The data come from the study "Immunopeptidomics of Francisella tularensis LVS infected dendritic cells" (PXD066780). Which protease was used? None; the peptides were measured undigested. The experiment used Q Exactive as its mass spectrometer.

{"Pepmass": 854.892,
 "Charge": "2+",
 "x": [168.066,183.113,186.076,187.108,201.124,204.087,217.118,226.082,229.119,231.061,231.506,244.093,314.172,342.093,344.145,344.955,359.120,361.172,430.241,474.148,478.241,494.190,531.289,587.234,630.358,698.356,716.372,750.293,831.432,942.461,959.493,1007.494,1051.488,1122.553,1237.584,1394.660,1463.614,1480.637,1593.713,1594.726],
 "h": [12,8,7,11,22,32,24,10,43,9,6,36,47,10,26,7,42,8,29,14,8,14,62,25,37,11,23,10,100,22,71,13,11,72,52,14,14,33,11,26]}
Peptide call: IDDQDYQNSVTRSAP (prob. 99%)
Elemental formula: C70H109N21O29
Theoretical neutral mass: 1707.7700 Da
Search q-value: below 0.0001
Protein: Phosphatidylinositol 5-phosphate 4-kinase type-2 beta (Pip4k2b, Q80XI4)
Protein's organism: Mus musculus
Measured neutral mass: 1707.769 Da
Stretches of unproven order: I1-D2, N8-S9, R12-S13
Assignments: 187.11 -> y2, 201.12 -> a2, 229.12 -> b2, 231.06 -> internal DD, 244.09 -> internal DQ, 344.15 -> b3, 359.12 -> internal DDQ, 430.24 -> y4, 474.15 -> internal DDQD, 531.29 -> y5, 587.23 -> b5, 630.36 -> y6, 750.29 -> b6, 831.43 -> y8, 942.46 -> y9-NH3, 959.49 -> y9, 1122.55 -> y10, 1237.58 -> y11, 1593.71 -> b14